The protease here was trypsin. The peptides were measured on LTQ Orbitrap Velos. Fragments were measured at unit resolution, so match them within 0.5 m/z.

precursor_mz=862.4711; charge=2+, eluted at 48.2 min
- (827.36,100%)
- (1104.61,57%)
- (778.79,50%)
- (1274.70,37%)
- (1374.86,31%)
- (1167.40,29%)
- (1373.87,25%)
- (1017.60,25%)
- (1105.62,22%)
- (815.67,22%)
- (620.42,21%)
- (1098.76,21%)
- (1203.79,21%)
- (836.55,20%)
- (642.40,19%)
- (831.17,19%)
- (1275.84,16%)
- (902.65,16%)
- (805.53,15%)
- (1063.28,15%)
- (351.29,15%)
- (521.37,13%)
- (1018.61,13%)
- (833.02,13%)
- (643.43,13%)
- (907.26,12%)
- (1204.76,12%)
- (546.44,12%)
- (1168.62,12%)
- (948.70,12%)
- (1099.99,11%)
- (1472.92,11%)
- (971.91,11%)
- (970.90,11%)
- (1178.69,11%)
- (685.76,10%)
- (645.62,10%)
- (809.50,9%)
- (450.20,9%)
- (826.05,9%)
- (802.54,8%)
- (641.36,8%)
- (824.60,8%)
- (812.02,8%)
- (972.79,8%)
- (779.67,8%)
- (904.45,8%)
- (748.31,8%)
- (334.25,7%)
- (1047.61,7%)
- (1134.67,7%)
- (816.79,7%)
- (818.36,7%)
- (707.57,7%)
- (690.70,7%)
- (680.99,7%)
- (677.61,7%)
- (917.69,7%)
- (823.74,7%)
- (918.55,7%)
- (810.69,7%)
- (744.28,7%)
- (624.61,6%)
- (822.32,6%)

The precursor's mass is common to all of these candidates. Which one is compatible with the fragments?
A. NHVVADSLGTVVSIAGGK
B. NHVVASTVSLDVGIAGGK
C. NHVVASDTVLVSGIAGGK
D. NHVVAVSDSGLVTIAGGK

(D)
Matched b and y fragment ions: 10 for A, 8 for B, 9 for C and 18 for D.

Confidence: 0.99
Peak assignments: b3-NH3 334.25, b3 351.29, b4 450.20, b5 521.37, y6 546.44, b6 620.42, y7 645.62, b7 707.57, b8-NH3 or y17(2+) 805.53, y9 815.67, y9 M+1 816.79, y10 902.65, y11 1017.60, y11 M+1 1018.61, y12 1104.61, y12 M+1 1105.62, b12 1178.69, y13 1203.79, y13 M+1 1204.76, y14 1274.70, y14 M+1 1275.84, y15 1373.87, b14-H2O 1374.86, y16 1472.92